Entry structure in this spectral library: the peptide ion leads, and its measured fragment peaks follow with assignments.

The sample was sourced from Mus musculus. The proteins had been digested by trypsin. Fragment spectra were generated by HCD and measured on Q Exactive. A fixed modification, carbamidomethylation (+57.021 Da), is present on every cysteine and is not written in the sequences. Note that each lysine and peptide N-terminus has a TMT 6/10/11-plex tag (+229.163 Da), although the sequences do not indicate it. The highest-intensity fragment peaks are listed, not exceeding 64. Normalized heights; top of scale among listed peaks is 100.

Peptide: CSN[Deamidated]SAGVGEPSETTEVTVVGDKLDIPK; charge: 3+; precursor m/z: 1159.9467
(157.098,3)[GV internal] (167.082,6)[PS-H2O internal] (173.150,2)
(175.119,2) (176.160,2) (185.092,7)[PS internal]
(186.153,3) (188.160,6) (201.124,2)[VT internal]
(213.087,2) (217.082,2)[SE internal] (230.170,48)[intact tag]
(296.125,11)[EPS-H2O internal] (313.243,2) (314.135,8)[EPS internal]
(362.205,11)[a1+] (376.276,31)[y1+] (390.200,15)[b1+]
(397.173,2) (449.239,3)[a2+] (473.329,82)[y2+]
(477.233,8)[b2+] (495.243,11) (520.276,6)
(568.403,2)[y3-H2O+] (574.249,2)[b3-H2O+] (586.418,25)[y3+]
(586.896,17) (592.260,100)[b3+] (609.307,2)
(672.417,3)[y8++] (679.291,7)[b4+] (699.457,2)[KLDI internal]
(701.441,2)[y4+] (722.453,2) (722.957,2)
(750.329,2)[b5+] (752.326,2) (753.851,3)
(758.424,6) (807.350,11)[b6+] (814.522,3)[y5+]
(827.378,2) (857.488,6) (878.426,7)[a7+]
(887.143,2) (887.226,3) (906.419,14)[b7+]
(963.439,3)[b8+] (1008.911,2) (1010.531,9)
(1031.517,5) (1039.543,2) (1045.230,2)
(1092.485,21)[b9+] (1172.780,5) (1298.660,2)
(1301.596,5) (1343.829,3)[y8+] (1442.904,2)[y9+]
(1519.547,2) (2080.629,2) (2879.297,2)
(3494.091,2)
Confidence: 0.99